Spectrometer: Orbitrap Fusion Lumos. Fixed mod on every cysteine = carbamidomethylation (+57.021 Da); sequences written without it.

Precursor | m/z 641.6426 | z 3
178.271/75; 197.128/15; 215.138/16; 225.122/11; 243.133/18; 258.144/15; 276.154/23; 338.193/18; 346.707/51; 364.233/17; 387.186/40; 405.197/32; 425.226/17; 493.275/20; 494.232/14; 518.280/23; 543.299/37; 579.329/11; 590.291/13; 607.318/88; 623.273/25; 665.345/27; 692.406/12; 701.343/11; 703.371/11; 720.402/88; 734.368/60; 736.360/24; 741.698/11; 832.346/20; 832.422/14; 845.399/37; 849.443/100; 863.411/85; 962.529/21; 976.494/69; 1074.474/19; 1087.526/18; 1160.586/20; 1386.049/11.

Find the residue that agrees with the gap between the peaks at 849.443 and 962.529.
They sit 113.086 apart, and that matches leucine or isoleucine (L/I) (residue mass 113.084).

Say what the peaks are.
276.154: y(2)
405.197: y(3)
518.280: y(4)
665.345: y(5)
832.346: y(6)
1074.474: y(8)
364.233: b(3)
493.275: b(4)
607.318: b(5)
720.402: b(6)
849.443: b(7)
425.226: b(7)(2+)
962.529: b(8)
258.144: y(2)-H2O
387.186: y(3)-H2O
734.368: y(6)-H3PO4
863.411: y(7)-H3PO4
976.494: y(8)-H3PO4
590.291: b(5)-NH3
703.371: b(6)-NH3
832.422: b(7)-NH3
1160.586: b(10)-H3PO4
579.329: a(5)
692.406: a(6)
215.138: int IE-CO
225.122: int IE-H2O
243.133: int IE
494.232: int IHEN

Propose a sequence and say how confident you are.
{"LIHENIELES[Phospho]FIEEK": "high"}